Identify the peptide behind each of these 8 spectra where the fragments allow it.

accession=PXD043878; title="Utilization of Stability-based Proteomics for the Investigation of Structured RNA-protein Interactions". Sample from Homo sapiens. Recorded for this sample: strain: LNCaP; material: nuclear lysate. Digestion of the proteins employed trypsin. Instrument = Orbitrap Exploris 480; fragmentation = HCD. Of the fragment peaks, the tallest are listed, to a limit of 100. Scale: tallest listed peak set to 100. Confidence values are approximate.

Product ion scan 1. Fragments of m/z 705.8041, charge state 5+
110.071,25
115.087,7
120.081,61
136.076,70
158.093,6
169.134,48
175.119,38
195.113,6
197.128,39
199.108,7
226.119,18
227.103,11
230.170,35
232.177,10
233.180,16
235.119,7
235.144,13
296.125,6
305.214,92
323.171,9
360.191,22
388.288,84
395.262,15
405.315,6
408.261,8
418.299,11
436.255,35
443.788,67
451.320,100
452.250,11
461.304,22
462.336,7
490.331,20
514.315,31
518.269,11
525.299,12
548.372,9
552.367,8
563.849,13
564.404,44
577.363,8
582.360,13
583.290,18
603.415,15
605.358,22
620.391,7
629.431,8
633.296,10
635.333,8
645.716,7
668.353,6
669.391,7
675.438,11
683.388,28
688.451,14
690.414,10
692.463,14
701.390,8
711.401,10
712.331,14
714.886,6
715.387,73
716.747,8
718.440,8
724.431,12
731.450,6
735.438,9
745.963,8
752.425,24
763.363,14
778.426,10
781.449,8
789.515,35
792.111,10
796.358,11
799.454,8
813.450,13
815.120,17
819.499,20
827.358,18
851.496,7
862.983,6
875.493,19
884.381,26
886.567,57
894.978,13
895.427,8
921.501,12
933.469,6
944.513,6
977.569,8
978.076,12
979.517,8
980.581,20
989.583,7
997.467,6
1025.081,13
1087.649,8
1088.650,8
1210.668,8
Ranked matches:
* [TMTpro]-MM[Oxidation]EN[Deamidated]GIK[TMTpro]PVYVFDGK[TMTpro]PPQLK[TMTpro] 70%
* [TMTpro]-M[Oxidation]MEN[Deamidated]GIK[TMTpro]PVYVFDGK[TMTpro]PPQLK[TMTpro] 30%
The fragments leave the site open.
Peaks accounted for for the first candidate: imm(F) 120.08, imm(Y) 136.08, tag ion 305.21, PPQ internal 323.17, PVY internal 360.19, y4^2 395.26, a1 408.26, b1 436.26, y5^2 443.79, y1 451.32, y2 564.40, b2 583.29, GIK[TMTpro] internal 603.42, DGK[TMTpro] internal 605.36, K[TMTpro]PV internal 629.43, y3-17 675.44, y7^2 688.45, y3 692.46, b3 712.33, b7^2 715.39, N[Deamidated]GIK[TMTpro] internal 718.44, y8^2 745.96, FDGK[TMTpro] internal 752.43, b4-64 763.36, y4 789.52, b9^2 813.45, y9^2 819.50, b4 827.36, b5 884.38, y5 886.57, b10^2 894.98, b6-64 933.47, b11^2 944.51, b6 997.47

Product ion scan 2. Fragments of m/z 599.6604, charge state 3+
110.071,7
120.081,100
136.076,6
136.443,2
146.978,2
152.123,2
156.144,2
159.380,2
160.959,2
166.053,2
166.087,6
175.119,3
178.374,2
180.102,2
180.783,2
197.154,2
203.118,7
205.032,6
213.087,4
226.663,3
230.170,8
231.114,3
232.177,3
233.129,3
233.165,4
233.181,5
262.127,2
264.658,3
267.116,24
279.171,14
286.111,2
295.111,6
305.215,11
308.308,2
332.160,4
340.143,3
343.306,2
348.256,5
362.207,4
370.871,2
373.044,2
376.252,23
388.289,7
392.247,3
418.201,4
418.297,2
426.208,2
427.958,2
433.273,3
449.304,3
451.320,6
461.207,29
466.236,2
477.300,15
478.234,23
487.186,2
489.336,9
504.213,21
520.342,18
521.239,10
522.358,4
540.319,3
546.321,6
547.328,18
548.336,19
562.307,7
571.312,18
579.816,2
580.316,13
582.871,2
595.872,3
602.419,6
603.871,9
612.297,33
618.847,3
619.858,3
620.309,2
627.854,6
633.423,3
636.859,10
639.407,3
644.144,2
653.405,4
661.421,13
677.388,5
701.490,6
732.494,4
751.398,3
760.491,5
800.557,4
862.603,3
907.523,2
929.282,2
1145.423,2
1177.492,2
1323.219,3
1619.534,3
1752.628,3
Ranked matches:
* [TMTpro]-ATC[Dioxidation]K[TMTpro]DLVM[Oxidation]FI 90%
Cleavages seen: 7 of 9
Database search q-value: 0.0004
Peaks accounted for: imm(F) 120.08, y2 279.17, tag ion 305.22, a1 348.26, y3-64 362.21, b1 376.25, y3 426.21, a2 449.30, b2 477.30, b5-18^2 571.31, b5^2 580.32, b3 612.30, b6-18^2 627.85, b6^2 636.86, K[TMTpro]DL internal 661.42, b7-18^2 677.39, b8-17^2 751.40, K[TMTpro]DLV internal 760.49

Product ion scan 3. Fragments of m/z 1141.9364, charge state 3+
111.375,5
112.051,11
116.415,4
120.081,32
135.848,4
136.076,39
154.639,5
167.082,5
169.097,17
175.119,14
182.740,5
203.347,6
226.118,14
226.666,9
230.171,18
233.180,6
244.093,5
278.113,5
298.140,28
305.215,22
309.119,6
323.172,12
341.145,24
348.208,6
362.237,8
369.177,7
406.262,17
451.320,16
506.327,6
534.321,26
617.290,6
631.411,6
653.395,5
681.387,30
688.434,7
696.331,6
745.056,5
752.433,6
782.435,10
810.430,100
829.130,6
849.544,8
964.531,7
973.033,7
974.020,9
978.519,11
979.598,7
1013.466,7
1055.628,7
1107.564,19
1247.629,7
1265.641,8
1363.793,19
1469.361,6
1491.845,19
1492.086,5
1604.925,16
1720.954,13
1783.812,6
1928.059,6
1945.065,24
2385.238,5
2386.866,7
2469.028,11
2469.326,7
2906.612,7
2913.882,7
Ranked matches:
* [TMTpro]-TGAFEPAEASVNPQDLQGSLQELK[TMTpro]ER with an M+1 precursor 80%
* [TMTpro]-TGAFEPAEASVN[Deamidated]PQDLQGSLQELK[TMTpro]ER 20%
Either deamidation, or the instrument picked a heavier isotope.
Peaks accounted for for the first candidate: imm(F) 120.08, PA internal 169.10, y1 175.12, PQ internal 226.12, QD internal 244.09, EPA internal 298.14, tag ion 305.22, PQD internal 341.15, PAEA internal 369.18, b1 406.26, a3 506.33, b3 534.32, a4 653.40, b4 681.39, a5 782.44, b5 810.43, y4 849.54, y14-17^2 964.53, y14^2 973.03, b7 978.52, b8 1107.56, b10-18 1247.63, b10 1265.64, y9 1363.79, y10 1491.85, y11 1604.93, y14-17 1928.06, y14 1945.07

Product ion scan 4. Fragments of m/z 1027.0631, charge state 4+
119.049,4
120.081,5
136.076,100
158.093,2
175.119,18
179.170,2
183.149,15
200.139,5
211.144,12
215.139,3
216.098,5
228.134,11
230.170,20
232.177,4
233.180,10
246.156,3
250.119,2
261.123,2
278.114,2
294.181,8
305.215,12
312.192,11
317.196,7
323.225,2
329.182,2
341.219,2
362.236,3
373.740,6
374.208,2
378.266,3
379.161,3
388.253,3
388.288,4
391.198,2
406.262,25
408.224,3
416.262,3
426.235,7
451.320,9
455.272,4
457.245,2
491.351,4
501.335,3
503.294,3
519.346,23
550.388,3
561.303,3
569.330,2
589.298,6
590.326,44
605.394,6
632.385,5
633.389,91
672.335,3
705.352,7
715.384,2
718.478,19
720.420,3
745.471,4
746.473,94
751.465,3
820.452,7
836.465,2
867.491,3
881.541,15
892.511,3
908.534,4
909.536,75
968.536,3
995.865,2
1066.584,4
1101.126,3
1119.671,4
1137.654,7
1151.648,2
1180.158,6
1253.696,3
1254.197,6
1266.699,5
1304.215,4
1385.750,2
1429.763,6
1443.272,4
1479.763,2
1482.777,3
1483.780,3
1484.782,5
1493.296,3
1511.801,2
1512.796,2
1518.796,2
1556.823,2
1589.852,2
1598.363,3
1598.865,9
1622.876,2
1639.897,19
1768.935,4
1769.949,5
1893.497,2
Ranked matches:
* [TMTpro]-TINLYPLTNYTFGTK[TMTpro]EPLYEK[TMTpro]DSSVAAR with an M+1 precursor 90%
* [TMTpro]-TINLYPLTN[Deamidated]YTFGTK[TMTpro]EPLYEK[TMTpro]DSSVAAR 5%
Either deamidation, or the instrument picked a heavier isotope.
Cleavages seen: 24 of 27
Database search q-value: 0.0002
Peaks accounted for for the first candidate: imm(F) 120.08, imm(Y) 136.08, y1-17 158.09, y1 175.12, PL-28 internal 183.15, IN-28 internal 200.14, PL internal 211.14, LT internal 215.14, TN internal 216.10, IN internal 228.13, y2 246.16, NY-28 internal 250.12, YP internal 261.12, NY internal 278.11, PLT-18 internal 294.18, tag ion 305.22, PLT internal 312.19, y3 317.20, LTN internal 329.18, INL internal 341.22, LYP internal 374.21, a1 378.27, TNY internal 379.16, NLY internal 391.20, b1 406.26, y4 416.26, PLTN internal 426.24, a2 491.35, b2-18 501.34, y5 503.29, b2 519.35, y8^2 569.33, PLTNY internal 589.30, y6 590.33, a3 605.39, b3 633.39, y7 705.35, y10^2 715.38, a4 718.48, GTK[TMTpro]E internal 720.42, b4 746.47, y12^2 820.45, a5 881.54, b5-17 892.51, b5 909.54, y21^3 995.87, y14^2 1101.13, b7 1119.67, y8 1137.65, y15^2 1151.65, y16^2 1180.16, y17^2 1253.70, y17^2 M+1 1254.20, y9 1266.70, y18^2 1304.22, y19^2 1385.75, y10 1429.76, y21-17^2 1484.78, y21^2 1493.30, y23-17^2 1589.85, y23^2 1598.36, b11 1598.87, y12-17 1622.88, y12 1639.90, y13 1768.94, y13 M+1 1769.95

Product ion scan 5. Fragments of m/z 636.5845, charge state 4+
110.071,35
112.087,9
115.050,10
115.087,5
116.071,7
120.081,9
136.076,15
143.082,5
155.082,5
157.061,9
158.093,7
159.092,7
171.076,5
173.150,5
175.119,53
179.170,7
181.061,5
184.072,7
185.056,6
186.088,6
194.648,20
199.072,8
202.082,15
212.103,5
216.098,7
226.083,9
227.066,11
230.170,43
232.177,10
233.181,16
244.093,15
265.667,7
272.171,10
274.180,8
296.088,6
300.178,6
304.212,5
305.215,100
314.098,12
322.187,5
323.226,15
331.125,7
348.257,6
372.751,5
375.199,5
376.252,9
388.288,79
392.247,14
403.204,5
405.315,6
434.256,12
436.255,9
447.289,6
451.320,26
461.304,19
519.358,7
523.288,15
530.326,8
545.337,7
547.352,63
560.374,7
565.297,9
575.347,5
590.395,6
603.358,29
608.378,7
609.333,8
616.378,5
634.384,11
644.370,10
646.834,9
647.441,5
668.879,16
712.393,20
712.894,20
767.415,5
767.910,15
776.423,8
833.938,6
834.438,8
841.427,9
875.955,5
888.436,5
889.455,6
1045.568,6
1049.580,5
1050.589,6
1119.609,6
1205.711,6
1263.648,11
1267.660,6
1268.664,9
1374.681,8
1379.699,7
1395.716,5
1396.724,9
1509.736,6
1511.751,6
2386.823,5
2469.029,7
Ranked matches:
* NK[TMTpro]SNEDQSMGNWQIK[TMTpro]R 99%
Cleavages seen: 9 of 15
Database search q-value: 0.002
Peaks accounted for: imm(R-17) 112.09, y1-17 158.09, imm(W) 159.09, y1 175.12, b2-17^2 265.67, b2^2 274.18, y2^2 304.21, tag ion 305.22, SNE internal 331.13, a2 519.36, b2-17 530.33, b2 547.35, y2-17 590.40, y7^2 603.36, b3-18 616.38, b3 634.38, y8^2 668.88, y9^2 712.39, y9^2 M+1 712.89, y10-18^2 767.42, y10-17^2 767.91, y10^2 776.42, y11^2 833.94, y11^2 M+1 834.44, y12-18^2 889.46, y7 1205.71

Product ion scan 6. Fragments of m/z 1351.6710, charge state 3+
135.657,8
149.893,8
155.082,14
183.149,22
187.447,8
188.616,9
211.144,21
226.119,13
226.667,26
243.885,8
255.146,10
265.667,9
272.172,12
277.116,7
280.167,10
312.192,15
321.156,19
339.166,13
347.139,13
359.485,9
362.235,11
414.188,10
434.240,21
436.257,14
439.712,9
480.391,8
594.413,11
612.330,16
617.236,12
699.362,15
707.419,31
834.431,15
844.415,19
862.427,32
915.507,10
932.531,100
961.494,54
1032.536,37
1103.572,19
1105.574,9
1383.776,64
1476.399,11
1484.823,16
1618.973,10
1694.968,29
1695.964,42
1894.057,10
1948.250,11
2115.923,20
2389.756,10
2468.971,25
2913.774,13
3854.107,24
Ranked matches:
* [TMTpro]-GSYSYVAAGSSGNDYDLM[Oxidation]AQPITPGPSIPGAPQPIPR with an M+1 precursor 80%
* [TMTpro]-GSYSYVAAGSSGN[Deamidated]DYDLM[Oxidation]AQPITPGPSIPGAPQPIPR 10%
Either deamidation, or the instrument picked a heavier isotope.
Peaks accounted for for the first candidate: PG internal 155.08, PI-28 internal 183.15, PI internal 211.14, QP internal 226.12, y2-17 255.15, y2 272.17, PIT internal 312.19, PGPS internal 339.17, M[Oxidation]AQ internal 347.14, b1 362.24, PQPI internal 436.26, b3 612.33, b4 699.36, y6 707.42, a5 834.43, b5-18 844.42, b5 862.43, y9-17 915.51, y9 932.53, b6 961.49, b7 1032.54, b8 1103.57, y14 1383.78, y15 1484.82, y17 1694.97, y17 M+1 1695.96, y19 1894.06

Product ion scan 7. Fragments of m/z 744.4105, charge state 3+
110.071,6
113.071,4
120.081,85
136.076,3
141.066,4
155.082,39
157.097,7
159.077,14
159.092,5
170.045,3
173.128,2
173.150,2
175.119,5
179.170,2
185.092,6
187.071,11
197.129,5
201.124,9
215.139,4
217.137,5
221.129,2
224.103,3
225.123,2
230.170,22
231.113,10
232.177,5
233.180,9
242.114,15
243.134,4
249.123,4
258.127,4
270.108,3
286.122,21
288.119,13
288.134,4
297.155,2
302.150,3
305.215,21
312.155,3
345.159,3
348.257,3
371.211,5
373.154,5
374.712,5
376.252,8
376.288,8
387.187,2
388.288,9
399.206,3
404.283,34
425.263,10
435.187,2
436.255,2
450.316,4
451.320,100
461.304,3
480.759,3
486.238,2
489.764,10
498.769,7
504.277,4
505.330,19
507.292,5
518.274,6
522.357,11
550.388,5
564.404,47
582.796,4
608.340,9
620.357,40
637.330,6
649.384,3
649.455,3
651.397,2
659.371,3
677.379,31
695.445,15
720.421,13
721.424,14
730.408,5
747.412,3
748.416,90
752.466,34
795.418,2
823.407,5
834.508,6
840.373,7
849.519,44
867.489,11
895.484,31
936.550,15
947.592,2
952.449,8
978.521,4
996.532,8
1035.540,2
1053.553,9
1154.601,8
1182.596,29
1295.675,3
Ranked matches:
* [TMTpro]-VTN[Deamidated]GAFTGEISPGMIK[TMTpro] 99%
Cleavages seen: 15 of 15
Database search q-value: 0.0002
Peaks accounted for: imm(F) 120.08, TG-18 internal 141.07, PG internal 155.08, SP-28 internal 157.10, TG internal 159.08, IS-28 internal 173.13, SP internal 185.09, GE internal 187.07, IS internal 201.12, EI-28 internal 215.14, FT-28 internal 221.13, SPG-18 internal 224.10, EI-18 internal 225.12, FT-18 internal 231.11, SPG internal 242.11, EI internal 243.13, FT internal 249.12, TGE-18 internal 270.11, PGM internal 286.12, TGE internal 288.12, tag ion 305.22, SPGM internal 373.15, a1 376.29, GEIS internal 387.19, PGMI internal 399.21, b1 404.28, y5^2 425.26, FTGE internal 435.19, y1 451.32, b2 505.33, y2 564.40, b3 620.36, a4 649.38, b4-18 659.37, b4 677.38, y3 695.45, a5 720.42, b5-18 730.41, b5 748.42, y4 752.47, y5 849.52, a6 867.49, b6 895.48, y6 936.55, b7-18 978.52, b7 996.53, b8-18 1035.54, b8 1053.55, a9 1154.60, b9 1182.60, b10 1295.68

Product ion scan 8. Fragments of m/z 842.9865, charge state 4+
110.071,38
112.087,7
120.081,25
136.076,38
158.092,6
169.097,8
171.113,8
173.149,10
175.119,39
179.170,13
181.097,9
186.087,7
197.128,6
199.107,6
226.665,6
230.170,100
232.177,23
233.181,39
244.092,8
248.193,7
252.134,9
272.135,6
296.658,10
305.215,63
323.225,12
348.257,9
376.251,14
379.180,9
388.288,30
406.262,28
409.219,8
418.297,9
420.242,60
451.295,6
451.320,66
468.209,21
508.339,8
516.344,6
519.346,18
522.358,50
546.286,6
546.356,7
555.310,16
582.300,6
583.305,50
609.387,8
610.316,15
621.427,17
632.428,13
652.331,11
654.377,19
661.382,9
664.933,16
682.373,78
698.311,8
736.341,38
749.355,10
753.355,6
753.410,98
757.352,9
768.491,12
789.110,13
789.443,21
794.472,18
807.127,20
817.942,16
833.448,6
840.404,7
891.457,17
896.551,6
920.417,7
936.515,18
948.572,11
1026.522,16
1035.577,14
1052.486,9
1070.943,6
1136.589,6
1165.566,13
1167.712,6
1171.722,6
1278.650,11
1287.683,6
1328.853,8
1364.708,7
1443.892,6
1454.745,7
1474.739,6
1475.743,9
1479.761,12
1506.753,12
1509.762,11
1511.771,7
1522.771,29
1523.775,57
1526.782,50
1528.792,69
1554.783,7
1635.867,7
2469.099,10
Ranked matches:
* [TMTpro]-DYVAPTANLDQK[TMTpro]DK[TMTpro]QFVAK[TMTpro] with an M+1 precursor 90%
* [TMTpro]-DYVAPTANLDQ[Deamidated]K[TMTpro]DK[TMTpro]QFVAK[TMTpro] 5%
Either deamidation, or the instrument picked a heavier isotope.
Cleavages seen: 13 of 18
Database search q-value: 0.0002
Peaks accounted for for the first candidate: imm(F) 120.08, imm(Y) 136.08, tag ion 305.22, b1 420.24, y1 451.32, y2 522.36, a2 555.31, b2 583.31, y3 621.43, a3 654.38, y6^2 664.93, b3 682.37, b4 753.41, y4 768.49, y5 896.55, b8 1136.59, y6 1328.85, b10 1364.71, y7 1443.89, b11-18 1474.74, b11-17 1475.74